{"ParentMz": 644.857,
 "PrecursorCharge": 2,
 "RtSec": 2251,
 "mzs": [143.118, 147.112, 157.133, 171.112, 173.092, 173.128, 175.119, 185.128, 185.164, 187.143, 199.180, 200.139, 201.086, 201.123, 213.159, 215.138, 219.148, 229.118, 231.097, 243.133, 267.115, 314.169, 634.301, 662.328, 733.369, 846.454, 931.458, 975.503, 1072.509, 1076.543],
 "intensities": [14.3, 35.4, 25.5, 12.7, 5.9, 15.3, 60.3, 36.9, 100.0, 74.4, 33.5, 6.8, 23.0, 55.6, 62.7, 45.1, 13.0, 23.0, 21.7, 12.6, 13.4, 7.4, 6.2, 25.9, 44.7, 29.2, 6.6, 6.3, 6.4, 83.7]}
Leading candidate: IVTELVQ(deam)ATGEK
Confidence: good, 95%
Formula: C56H97N13O21
Theoretical neutral mass: 1287.6922 Da
Intensity explained: 63%
Cleavages seen: 6 of 11
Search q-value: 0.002
Observed mass: 1287.699 Da
Fragment matches:
y1 +K	147.112
y6	634.301
y7 +V	733.369
y8 +L	846.454
y9 +E	975.503
y10 +T	1076.543
b2 +IV	213.159
a2	185.164
int(AT)	173.092
int(VT-CO)	173.128
int(Q(deam)A)	201.086
int(VT)	201.123
int(EL-CO)	215.138
int(VQ(deam))	229.118
int(TE)	231.097
int(EL)	243.133

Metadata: Proteins were cut into peptides with trypsin. Measured on Q Exactive HF.